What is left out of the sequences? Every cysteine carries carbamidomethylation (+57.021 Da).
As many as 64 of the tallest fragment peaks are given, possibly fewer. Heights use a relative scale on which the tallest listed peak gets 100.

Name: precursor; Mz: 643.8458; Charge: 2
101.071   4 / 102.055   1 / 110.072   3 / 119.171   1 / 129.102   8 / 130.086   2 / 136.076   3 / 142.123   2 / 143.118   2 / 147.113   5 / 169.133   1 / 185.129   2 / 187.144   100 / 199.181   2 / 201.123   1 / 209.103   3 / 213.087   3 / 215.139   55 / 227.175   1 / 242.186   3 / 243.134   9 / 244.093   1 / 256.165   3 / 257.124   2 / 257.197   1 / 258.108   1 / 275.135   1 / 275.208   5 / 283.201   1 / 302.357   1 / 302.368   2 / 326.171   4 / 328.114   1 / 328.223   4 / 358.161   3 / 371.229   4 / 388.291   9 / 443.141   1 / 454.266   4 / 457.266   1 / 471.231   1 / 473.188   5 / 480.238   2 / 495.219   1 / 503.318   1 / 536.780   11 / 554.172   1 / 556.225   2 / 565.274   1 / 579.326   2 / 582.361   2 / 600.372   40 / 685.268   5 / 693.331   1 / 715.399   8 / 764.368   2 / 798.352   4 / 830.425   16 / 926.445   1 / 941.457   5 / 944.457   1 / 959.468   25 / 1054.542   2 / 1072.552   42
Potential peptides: {"TIIEDDPDLKK": "99%"}
Precursor error: +0.4 ppm | Backbone bonds with an ion: 9 of 10 | Measured neutral mass: 1285.677 Da | Order not shown by the fragments: T1-I2
Assignments:
101.071   4 (unknown) / 102.055   1 (imm(E)) / 110.072   3 (unknown) / 119.171   1 (unknown) / 129.102   8 (y1-H2O) / 130.086   2 (y1-NH3) / 136.076   3 (unknown) / 142.123   2 (unknown) / 143.118   2 (unknown) / 147.113   5 (y1) / 169.133   1 (unknown) / 185.129   2 (unknown) / 187.144   100 (a2) / 199.181   2 (II-CO internal) / 201.123   1 (unknown) / 209.103   3 (unknown) / 213.087   3 (DP internal) / 215.139   55 (b2) / 227.175   1 (II internal) / 242.186   3 (LK internal) / 243.134   9 (IE internal) / 244.093   1 (unknown) / 256.165   3 (unknown) / 257.124   2 (unknown) / 257.197   1 (y2-H2O) / 258.108   1 (unknown) / 275.135   1 (unknown) / 275.208   5 (y2) / 283.201   1 (unknown) / 302.357   1 (unknown) / 302.368   2 (unknown) / 326.171   4 (PDL internal) / 328.114   1 (DDP internal) / 328.223   4 (b3) / 358.161   3 (IED internal) / 371.229   4 (unknown) / 388.291   9 (y3) / 443.141   1 (DDPD internal) / 454.266   4 (PDLK internal) / 457.266   1 (b4) / 471.231   1 (y8-H2O++) / 473.188   5 (IEDD internal) / 480.238   2 (y8++) / 495.219   1 (unknown) / 503.318   1 (y4) / 536.780   11 (y9++) / 554.172   1 (unknown) / 556.225   2 (unknown) / 565.274   1 (unknown) / 579.326   2 (unknown) / 582.361   2 (y5-H2O) / 600.372   40 (y5) / 685.268   5 (unknown) / 693.331   1 (unknown) / 715.399   8 (y6) / 764.368   2 (unknown) / 798.352   4 (unknown) / 830.425   16 (y7) / 926.445   1 (unknown) / 941.457   5 (y8-H2O) / 944.457   1 (unknown) / 959.468   25 (y8) / 1054.542   2 (y9-H2O) / 1072.552   42 (y9)

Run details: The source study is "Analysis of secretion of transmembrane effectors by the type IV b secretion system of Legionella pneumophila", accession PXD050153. organism=Legionella pneumophila. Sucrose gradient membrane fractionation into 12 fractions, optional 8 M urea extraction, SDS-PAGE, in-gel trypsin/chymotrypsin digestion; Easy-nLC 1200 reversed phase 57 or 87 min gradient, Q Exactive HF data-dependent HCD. The sample was digested using trypsin. Dissociation method: HCD.